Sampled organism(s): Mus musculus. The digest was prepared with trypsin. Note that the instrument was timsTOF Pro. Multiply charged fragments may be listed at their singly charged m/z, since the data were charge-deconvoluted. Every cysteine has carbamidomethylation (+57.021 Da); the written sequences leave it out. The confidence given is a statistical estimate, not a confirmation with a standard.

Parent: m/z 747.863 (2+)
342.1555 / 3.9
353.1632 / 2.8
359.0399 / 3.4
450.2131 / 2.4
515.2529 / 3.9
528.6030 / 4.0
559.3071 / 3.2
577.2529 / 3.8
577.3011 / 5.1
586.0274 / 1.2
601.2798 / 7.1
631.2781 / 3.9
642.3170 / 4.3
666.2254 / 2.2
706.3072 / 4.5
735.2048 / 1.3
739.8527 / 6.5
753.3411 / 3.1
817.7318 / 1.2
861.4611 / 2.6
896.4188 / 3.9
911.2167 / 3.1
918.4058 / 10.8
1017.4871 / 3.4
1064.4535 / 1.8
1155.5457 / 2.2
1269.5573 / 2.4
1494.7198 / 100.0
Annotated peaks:
918.4058,y8
1017.4871,y9 +V
1269.5573,y11 +DH
577.3011,b5
559.3071,b5-H2O
1494.7198,p
ID: KPDHVPVSSEDER (prob. 0.90)
Chemical formula: C62H99N19O24
Bond coverage: 3 of 12
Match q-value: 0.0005
Order not fixed by the main ion series: K1-P2, D3-H4, P6-R13